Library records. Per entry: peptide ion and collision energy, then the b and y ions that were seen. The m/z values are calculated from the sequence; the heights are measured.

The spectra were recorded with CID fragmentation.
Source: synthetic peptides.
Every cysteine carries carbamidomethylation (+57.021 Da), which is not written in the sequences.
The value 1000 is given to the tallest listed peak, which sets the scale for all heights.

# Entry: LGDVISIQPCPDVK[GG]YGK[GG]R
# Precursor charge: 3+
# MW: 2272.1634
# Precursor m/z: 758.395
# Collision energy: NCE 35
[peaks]
    ion at 286.140, 60 (b3)
    ion at 385.208, 70 (b4)
    ion at 440.243, 10 (y5++)
    ion at 474.278, 20 (y3)
    ion at 489.778, 20 (y6++)
    ion at 498.292, 90 (b5)
    ion at 585.324, 30 (b6)
    ion at 595.817, 60 (y8++)
    ion at 637.342, 50 (y4)
    ion at 675.833, 20 (y9++)
    ion at 698.408, 60 (b7)
    ion at 724.359, 750 (y10++)
    ion at 788.388, 120 (y11++)
    ion at 826.467, 60 (b8)
    ion at 844.930, 210 (y12++)
    ion at 879.480, 30 (y5)
    ion at 888.446, 1000 (y13++)
    ion at 944.989, 320 (y14++)
    ion at 978.548, 10 (y6)
    ion at 994.523, 70 (y15++)
    ion at 1052.036, 20 (y16++)
    ion at 1080.547, 30 (y17++)
    ion at 1083.550, 10 (b10)
    ion at 1190.628, 20 (y8)
    ion at 1447.711, 30 (y10)

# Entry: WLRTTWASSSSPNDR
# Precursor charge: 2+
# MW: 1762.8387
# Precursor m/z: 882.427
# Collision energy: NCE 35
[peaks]
    ion at 300.171, 30 (b2)
    ion at 456.272, 100 (b3)
    ion at 460.707, 10 (y9++)
    ion at 501.242, 130 (y4)
    ion at 545.277, 20 (b9++)
    ion at 553.747, 40 (y10++)
    ion at 557.319, 30 (b4)
    ion at 588.274, 90 (y5)
    ion at 588.793, 20 (b10++)
    ion at 632.309, 10 (b11++)
    ion at 658.367, 40 (b5)
    ion at 675.306, 90 (y6)
    ion at 732.845, 140 (y13++)
    ion at 737.857, 50 (b13++)
    ion at 762.338, 120 (y7)
    ion at 789.387, 60 (y14++)
    ion at 795.371, 20 (b14++)
    ion at 844.446, 100 (b6)
    ion at 849.370, 250 (y8)
    ion at 915.484, 80 (b7)
    ion at 920.407, 190 (y9)
    ion at 1002.516, 70 (b8)
    ion at 1089.548, 100 (b9)
    ion at 1106.486, 230 (y10)
    ion at 1176.580, 60 (b10)
    ion at 1207.534, 200 (y11)
    ion at 1263.612, 270 (b11)
    ion at 1308.582, 330 (y12)
    ion at 1474.707, 50 (b13)
    ion at 1589.734, 1000 (b14)

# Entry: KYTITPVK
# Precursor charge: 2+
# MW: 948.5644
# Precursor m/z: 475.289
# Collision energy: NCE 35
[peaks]
    ion at 147.113, 69 (y1)
    ion at 292.166, 86 (b2)
    ion at 343.234, 155 (y3)
    ion at 393.213, 34 (b3)
    ion at 411.242, 34 (y7++)
    ion at 444.282, 138 (y4)
    ion at 506.297, 17 (b4)
    ion at 557.366, 86 (y5)
    ion at 607.345, 52 (b5)
    ion at 658.413, 604 (y6)
    ion at 803.466, 241 (b7)
    ion at 821.477, 1000 (y7)